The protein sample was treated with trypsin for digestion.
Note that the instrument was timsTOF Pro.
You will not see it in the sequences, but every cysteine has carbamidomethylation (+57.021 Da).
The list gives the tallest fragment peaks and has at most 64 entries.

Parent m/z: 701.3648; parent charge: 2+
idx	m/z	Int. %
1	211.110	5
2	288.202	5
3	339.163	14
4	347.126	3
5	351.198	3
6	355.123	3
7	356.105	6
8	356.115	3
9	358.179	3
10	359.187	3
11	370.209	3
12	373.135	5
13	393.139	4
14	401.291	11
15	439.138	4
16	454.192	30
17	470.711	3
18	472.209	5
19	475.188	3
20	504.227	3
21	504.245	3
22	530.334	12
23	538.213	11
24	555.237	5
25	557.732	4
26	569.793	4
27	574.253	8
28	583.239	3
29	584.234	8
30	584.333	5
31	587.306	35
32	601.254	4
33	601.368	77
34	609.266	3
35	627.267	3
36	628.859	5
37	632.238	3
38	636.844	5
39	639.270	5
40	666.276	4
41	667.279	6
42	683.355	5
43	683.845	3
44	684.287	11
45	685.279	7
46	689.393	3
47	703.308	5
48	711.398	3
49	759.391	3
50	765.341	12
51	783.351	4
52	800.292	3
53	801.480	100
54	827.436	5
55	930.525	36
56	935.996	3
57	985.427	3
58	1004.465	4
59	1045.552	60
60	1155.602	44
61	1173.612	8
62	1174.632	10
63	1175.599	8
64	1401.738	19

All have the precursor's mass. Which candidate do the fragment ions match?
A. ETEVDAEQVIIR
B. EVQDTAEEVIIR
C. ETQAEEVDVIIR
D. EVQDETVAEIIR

The answer is EVQDETVAEIIR, option D.

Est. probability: 99%
Fragment matches:
801.480: y7
601.368: y5
1045.552: y9
1155.602: y10-H2O
930.525: y8
587.306: y10^2
454.192: b4-H2O
339.163: b3-H2O
530.334: y4
401.291: y3
684.287: b6-H2O
1173.612: y10
685.279: b6-NH3
288.202: y2
472.209: b4
211.110: b2-H2O
373.135: QDE internal
636.844: y11^2
584.333: y5-NH3
601.254: b5
783.351: b7-H2O
583.239: b5-H2O
355.123: QDE-H2O internal